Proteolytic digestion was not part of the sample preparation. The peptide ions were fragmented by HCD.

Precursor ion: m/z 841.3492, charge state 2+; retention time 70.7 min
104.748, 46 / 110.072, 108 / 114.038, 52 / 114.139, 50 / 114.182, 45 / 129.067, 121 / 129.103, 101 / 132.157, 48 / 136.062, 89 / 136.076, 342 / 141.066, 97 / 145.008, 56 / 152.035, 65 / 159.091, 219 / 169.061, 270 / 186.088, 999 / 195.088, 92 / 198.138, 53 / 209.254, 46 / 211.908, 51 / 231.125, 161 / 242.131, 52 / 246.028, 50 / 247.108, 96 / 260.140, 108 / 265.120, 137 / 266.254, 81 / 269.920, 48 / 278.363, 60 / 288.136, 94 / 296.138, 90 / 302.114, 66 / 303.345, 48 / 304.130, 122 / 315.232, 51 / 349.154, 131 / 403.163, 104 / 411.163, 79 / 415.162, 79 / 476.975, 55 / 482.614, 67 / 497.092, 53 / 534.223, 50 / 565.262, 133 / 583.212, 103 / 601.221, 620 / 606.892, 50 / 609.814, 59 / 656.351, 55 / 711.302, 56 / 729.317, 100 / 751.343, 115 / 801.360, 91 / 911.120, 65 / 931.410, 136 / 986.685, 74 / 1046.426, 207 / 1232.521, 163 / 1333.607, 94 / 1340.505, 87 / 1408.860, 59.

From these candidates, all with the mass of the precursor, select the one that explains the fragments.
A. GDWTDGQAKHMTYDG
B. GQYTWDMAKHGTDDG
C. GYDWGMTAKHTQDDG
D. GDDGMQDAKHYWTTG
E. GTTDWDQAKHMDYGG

The answer is B. Matching the b and y ions to the spectrum gives 0 for A, 7 for B, 0 for C, 0 for D and 0 for E.

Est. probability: 0.99
Annotated peaks:
- 601.22: y6
- 729.32: y7
- 931.41: y9
- 1046.43: y10
- 1232.52: y11
- 186.09: b2
- 349.15: b3
- 583.21: y6-H2O
- 711.30: y7-H2O
- 169.06: b2-NH3
- 195.09: int HG
- 247.11: int YT-H2O
- 260.14: int TW-CO
- 265.12: int YT
- 288.14: int TW
- 296.14: int HGT
- 302.11: int WD
- 403.16: int TWD
- 411.16: int HGTD
- 110.07: imm H
- 136.08: imm Y
- 159.09: imm W